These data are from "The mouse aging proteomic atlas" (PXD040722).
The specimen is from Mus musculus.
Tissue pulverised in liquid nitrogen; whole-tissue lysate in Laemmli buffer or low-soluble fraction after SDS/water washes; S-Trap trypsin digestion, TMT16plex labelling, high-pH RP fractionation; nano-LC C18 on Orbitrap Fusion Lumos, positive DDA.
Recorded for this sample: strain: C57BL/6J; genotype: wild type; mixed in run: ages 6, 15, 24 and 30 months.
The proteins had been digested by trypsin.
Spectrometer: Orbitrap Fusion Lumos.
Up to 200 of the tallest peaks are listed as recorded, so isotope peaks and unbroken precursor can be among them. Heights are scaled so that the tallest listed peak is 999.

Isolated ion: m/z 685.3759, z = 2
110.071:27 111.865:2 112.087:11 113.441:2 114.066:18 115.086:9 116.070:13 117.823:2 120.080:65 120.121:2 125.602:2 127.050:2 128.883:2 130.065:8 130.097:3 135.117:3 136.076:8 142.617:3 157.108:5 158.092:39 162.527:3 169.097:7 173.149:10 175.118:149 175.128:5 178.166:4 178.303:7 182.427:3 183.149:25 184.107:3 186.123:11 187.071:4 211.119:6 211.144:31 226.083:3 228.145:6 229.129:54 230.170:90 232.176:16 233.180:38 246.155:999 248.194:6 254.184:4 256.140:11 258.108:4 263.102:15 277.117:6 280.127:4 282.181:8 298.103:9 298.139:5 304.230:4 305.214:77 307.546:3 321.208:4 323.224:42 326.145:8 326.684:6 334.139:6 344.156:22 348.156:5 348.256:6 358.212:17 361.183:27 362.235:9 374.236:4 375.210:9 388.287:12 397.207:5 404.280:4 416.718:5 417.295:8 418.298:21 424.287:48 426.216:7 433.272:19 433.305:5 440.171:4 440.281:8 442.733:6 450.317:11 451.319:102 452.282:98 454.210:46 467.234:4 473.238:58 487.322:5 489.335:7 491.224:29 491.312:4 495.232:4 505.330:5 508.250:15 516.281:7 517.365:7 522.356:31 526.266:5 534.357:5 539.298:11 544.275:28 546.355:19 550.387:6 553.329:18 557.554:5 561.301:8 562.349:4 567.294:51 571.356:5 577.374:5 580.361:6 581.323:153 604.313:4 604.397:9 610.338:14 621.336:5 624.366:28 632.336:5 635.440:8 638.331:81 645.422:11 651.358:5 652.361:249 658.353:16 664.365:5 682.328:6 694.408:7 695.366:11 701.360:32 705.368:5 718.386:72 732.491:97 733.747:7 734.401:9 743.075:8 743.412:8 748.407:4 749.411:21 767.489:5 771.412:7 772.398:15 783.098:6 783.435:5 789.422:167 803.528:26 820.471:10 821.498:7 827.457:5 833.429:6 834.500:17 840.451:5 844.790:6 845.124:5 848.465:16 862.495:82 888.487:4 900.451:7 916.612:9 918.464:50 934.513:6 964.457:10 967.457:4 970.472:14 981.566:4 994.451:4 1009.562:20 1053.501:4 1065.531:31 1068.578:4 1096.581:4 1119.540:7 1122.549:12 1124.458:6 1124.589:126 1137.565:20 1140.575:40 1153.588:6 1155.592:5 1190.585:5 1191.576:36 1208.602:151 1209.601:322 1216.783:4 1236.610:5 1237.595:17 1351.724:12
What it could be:
1. [TMTpro]-FEAPLFN[Deamidated]AR: 99%
Chemical formula: C58[13C]7H97N13[15N]2O17
Theoretical neutral mass: 1368.7362 Da
Error: +0.7 ppm
Residues the ladder does not order: none
Assignments:
112.087,imm(R-NH3)
120.080,imm(F)
157.108,y1-H2O+
158.092,y1-NH3+
169.097,internal AP
175.118,y1+
183.149,internal PL-CO
187.071,internal N[Deamidated]A
211.144,internal PL
228.145,y2-H2O+
229.129,y2-NH3+
246.155,y2+
263.102,internal FN[Deamidated]
280.127,internal EAP-H2O
282.181,internal APL
298.139,internal EAP
305.214,whole tag
334.139,internal FN[Deamidated]A
344.156,y3-NH3+
358.212,internal PLF
361.183,y3+
424.287,a1+
452.282,b1+
473.238,internal PLFN[Deamidated]
491.224,y4-NH3+
508.250,y4+
544.275,internal PLFN[Deamidated]A
553.329,a2+
581.323,b2+
604.313,y5-NH3+
621.336,y5+
624.366,a3+
652.361,b3+
701.360,y6-NH3+
718.386,y6+
749.411,b4+
772.398,y7-NH3+
789.422,y7+
834.500,a5+
862.495,b5+
900.451,y8-H2O+
918.464,y8+
981.566,a6+
1009.562,b6+
1124.589,b7+